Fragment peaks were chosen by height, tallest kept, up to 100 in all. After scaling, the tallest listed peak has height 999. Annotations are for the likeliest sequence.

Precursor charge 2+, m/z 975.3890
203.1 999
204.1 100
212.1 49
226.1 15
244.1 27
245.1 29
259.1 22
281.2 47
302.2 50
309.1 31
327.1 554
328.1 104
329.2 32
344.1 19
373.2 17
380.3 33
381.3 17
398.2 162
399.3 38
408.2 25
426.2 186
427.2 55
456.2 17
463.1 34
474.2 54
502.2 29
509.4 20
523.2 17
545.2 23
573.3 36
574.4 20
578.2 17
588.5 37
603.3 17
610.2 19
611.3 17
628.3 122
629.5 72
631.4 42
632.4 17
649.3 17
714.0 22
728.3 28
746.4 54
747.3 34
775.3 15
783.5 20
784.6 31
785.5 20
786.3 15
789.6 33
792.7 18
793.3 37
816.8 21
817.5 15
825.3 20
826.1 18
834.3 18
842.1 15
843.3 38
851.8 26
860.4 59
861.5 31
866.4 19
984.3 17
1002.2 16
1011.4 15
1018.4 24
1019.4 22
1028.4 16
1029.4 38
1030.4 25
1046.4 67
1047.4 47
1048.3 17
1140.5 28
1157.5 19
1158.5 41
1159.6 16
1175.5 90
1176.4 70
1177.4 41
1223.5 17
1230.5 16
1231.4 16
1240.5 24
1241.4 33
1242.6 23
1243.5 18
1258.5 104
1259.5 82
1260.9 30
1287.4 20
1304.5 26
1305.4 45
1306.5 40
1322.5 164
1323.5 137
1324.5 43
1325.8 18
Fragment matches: y2+ +PS at 203.1 | y3+ +V at 302.2 | y7+ at 628.3 | b2+ +KD at 244.1 | b4+ +EE at 502.2 | b5+ +E at 631.4 | b6+ +D at 746.4 | b7+ +N at 860.4 | b8+ +W at 1046.4 | b9+ +E at 1175.5 | b10+ +M[Oxidation] at 1322.5 | b6-H2O+ at 728.3 | b7-NH3+ at 843.3 | b8-NH3+ at 1029.4 | b9-NH3+ at 1158.5 | b10-H2O+ at 1304.5 | b10-NH3+ at 1305.4 | a8+ at 1018.4 | b5+ isotope at 632.4 | b7+ isotope at 861.5 | b8-NH3+ isotope at 1030.4 | b8+ isotope at 1047.4 | b9-NH3+ isotope at 1159.6 | b9+ isotope at 1176.4 | b10-NH3+ isotope at 1306.5 | b10+ isotope at 1323.5
Best candidate: KDEEEDNWEM[Oxidation]PGGDVPS (99%)
Modifications: oxidation on M10
Neutral mass: 1948.763 Da
Residues the ladder does not order: K1-D2, P11-D14, P16-S17

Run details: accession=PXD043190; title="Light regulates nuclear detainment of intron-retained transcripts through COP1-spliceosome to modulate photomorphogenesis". The sample was prepared from Arabidopsis thaliana. The proteins had been digested by trypsin. The fragmentation method was HCD, and the measurements were made on Orbitrap Fusion. Fragments were measured at unit resolution, so match them within 0.5 m/z.